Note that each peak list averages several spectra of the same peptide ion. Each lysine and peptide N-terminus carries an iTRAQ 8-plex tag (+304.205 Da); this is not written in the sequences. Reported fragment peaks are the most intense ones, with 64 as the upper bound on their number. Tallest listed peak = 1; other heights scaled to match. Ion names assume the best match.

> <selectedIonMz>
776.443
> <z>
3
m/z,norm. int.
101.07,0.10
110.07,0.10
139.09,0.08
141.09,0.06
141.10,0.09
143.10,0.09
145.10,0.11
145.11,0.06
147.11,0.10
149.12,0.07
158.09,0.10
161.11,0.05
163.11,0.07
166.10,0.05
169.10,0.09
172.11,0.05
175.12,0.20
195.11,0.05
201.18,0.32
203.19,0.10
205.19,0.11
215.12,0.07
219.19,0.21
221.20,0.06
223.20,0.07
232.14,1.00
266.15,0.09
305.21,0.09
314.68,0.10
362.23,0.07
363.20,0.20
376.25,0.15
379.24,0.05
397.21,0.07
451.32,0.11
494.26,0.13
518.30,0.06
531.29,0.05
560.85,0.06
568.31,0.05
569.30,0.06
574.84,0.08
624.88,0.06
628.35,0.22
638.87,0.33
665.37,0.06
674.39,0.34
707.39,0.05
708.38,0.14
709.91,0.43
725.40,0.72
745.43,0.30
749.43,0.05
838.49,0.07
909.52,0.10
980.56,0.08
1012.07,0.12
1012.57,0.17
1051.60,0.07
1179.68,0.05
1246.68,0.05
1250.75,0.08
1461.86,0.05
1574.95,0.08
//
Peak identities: 175.12 (y1 +R), 232.14 (y2 +G), 531.29 (y5 +ALD), 266.15 (y5(2+)), 628.35 (y6 +P), 314.68 (y6(2+)), 725.40 (y7 +P), 363.20 (y7(2+)), 838.49 (y8 +I), 909.52 (y9 +A), 980.56 (y10 +A), 1051.60 (y11 +A), 362.23 (b1 +G), 518.30 (b7(2+)), 574.84 (b8(2+) +I), 638.87 (b9(2+) +Q), 674.39 (b10(2+) +A), 709.91 (b11(2+) +A), 745.43 (b12(2+) +A), 158.09 (y1-NH3), 215.12 (y2-NH3), 707.39 (y7-H2O), 708.38 (y7-NH3), 749.43 (b4-NH3), 141.10 (internal-PA-CO), 169.10 (internal-PA), 195.11 (internal-PP), 379.24 (internal-AIPP), 397.21 (internal-PALD), 494.26 (internal-PPALD), 101.07 (immonium Q), 305.21 (whole tag)
Leading candidate: GFTRPTAIQAAAIPPALDGR - 0.99
Molecular formula: C97[13C]7H171N30[15N]O29
Bonds covered: 12 of 19
Organism: Escherichia coli

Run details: The sample was sourced from Escherichia coli. The fragmentation method was HCD.